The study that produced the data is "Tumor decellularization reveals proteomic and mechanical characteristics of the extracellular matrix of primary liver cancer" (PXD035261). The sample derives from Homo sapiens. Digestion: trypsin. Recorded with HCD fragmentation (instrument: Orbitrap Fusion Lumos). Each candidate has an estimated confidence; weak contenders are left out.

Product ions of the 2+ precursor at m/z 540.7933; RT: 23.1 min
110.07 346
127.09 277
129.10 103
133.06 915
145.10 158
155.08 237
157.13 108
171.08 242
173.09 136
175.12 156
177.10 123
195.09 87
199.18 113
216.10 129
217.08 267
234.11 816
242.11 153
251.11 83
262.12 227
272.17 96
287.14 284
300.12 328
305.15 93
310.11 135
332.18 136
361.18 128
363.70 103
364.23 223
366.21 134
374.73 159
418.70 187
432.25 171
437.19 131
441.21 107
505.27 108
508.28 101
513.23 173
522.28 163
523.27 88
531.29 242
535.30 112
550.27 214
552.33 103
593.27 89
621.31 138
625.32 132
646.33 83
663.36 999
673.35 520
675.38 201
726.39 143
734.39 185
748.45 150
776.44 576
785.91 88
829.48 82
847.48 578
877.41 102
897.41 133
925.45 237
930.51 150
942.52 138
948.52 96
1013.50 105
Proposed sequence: IIHGNQIATN
Confidence: near certain
Modifications: none
Theoretical neutral mass: 1079.5724 Da
Backbone bonds with an ion: 6 of 9
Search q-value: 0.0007
Taxon: Homo sapiens
Measured neutral mass: 1079.572 Da
Order not shown by the fragments: I1-H3, G4-N5
Annotation: 110.07 (imm. H), 133.06 (y1), 145.10 (internal-AT-CO), 155.08 (internal-AT-H2O), 173.09 (internal-AT), 195.09 (internal-HG), 199.18 (a2), 216.10 (y2-H2O), 217.08 (y2-NH3), 234.11 (y2), 287.14 (y3-H2O), 305.15 (y3), 332.18 (b6^2+), 364.23 (b3), 418.70 (y8-H2O^2+), 437.19 (internal-HGNQ), 535.30 (b5), 646.33 (b6-NH3), 663.36 (b6), 748.45 (a7), 776.44 (b7), 847.48 (b8), 930.51 (b9-H2O), 948.52 (b9)